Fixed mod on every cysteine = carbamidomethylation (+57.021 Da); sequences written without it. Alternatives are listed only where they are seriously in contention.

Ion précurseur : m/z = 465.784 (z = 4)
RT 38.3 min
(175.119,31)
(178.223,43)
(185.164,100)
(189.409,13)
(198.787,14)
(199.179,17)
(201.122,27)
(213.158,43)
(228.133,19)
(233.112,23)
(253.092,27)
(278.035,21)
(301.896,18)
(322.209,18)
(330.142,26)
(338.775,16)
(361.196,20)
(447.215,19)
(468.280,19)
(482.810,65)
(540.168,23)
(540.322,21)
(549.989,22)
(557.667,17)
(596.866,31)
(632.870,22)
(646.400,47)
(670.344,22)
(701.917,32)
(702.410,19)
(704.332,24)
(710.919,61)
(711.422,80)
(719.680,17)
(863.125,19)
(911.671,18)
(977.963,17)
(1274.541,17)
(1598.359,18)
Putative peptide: IVAGVEVLDVRPAPLRR (prob. 0.90)
Intensity explained: 53%
Bonds covered: 7 of 16
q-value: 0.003
Organism: Mycolicibacterium smegmatis
Fragment ions:
185.16,a2
711.42,y12 2+ isotope
482.81,y8 2+
710.92,y12 2+
646.40,y11 2+
213.16,b2
701.92,y12-H2O 2+
175.12,y1
596.87,y10 2+
549.99,y15 3+
540.32,y9 2+
702.41,y12-NH3 2+
228.13,internal VAG
322.21,y8 3+

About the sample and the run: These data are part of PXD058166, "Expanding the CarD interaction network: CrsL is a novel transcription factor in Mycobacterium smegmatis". The origin of the sample is Mycolicibacterium smegmatis. Conditions of this sample: material: cells; genotype: wild type (untagged); time: stationary phase (24 h); medium: Middlebrook 7H9 with 0.2% glycerol and 0.05% Tween 80; extract: anti-FLAG immunoprecipitation eluate. The proteins had been digested by trypsin. Spectra were recorded on Orbitrap Fusion Lumos using HCD fragmentation.